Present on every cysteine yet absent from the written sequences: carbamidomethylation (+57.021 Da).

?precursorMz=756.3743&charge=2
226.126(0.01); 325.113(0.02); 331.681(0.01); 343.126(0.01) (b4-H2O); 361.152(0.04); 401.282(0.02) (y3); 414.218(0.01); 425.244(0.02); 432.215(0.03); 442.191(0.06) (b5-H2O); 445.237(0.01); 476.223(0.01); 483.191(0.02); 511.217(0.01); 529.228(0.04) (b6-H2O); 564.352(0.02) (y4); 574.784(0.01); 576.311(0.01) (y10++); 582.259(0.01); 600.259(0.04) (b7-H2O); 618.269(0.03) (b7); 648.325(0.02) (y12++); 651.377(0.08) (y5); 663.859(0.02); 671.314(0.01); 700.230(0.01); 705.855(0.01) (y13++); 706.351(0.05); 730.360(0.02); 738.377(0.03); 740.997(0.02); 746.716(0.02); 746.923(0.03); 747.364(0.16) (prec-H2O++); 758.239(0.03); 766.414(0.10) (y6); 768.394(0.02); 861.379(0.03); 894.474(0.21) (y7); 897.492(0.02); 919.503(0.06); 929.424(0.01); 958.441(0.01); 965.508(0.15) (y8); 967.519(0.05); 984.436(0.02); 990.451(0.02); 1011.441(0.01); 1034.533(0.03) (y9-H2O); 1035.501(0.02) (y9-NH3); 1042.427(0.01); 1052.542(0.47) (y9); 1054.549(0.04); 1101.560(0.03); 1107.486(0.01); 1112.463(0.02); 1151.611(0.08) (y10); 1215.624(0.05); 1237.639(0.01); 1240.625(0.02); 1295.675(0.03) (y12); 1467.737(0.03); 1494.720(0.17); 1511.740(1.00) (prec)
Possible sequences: {"TDGSVSAQDSYLIR": "99%"}
Modifications: none
Molecular formula: C63H102N18O25
Backbone bonds with an ion: 10 of 13
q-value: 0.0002
Measured neutral mass: 1510.734 Da
Stretches of unproven order: G3-S4, L12-R14

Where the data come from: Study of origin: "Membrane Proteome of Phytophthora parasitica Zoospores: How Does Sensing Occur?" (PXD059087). Material from Phytophthora nicotianae was analysed. Experimental condition: material: zoospore flagella membrane fraction; time: zoospore stage; medium: V8 liquid medium, then 2% water agar for 7 days, zoospores released in water; extract: membrane-enriched (Mem-PER), SDS-PAGE gel band in-gel tryptic digest. The proteins had been digested by trypsin. For these measurements the instrument was timsTOF Pro.